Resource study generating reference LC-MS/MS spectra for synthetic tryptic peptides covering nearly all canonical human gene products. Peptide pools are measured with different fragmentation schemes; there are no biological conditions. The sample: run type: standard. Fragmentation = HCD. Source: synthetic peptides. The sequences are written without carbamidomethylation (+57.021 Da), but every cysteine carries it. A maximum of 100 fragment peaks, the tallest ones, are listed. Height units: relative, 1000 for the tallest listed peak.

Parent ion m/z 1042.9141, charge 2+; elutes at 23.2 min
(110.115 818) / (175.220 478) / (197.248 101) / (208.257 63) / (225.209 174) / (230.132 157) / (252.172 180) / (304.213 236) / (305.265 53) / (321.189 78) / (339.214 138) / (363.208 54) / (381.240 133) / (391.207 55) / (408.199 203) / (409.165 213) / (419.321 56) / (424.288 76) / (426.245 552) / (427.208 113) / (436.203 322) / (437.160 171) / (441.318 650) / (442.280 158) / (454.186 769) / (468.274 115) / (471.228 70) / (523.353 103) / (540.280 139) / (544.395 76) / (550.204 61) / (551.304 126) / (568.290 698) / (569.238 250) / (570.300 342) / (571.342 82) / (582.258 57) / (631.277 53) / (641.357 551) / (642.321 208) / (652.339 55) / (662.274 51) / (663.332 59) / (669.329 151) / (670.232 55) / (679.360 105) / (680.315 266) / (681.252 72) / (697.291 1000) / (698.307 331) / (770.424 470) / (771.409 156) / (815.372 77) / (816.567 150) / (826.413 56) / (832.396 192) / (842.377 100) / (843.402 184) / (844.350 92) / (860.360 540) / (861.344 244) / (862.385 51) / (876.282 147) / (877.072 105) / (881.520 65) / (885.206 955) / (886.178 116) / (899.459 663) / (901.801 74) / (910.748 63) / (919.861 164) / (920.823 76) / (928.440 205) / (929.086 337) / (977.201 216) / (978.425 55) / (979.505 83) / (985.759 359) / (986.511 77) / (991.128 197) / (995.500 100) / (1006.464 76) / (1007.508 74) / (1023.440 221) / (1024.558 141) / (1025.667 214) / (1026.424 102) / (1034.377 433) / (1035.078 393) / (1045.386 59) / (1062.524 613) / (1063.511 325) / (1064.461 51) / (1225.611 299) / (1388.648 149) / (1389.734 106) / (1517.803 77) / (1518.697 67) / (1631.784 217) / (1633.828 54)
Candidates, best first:
* DNSHNEYYYEEAEHER (0.60)
* other (0.40)
Measured neutral mass: 2083.814 Da
Annotated peaks: 919.861 (y14-NH3++), 550.204 (b5-H2O)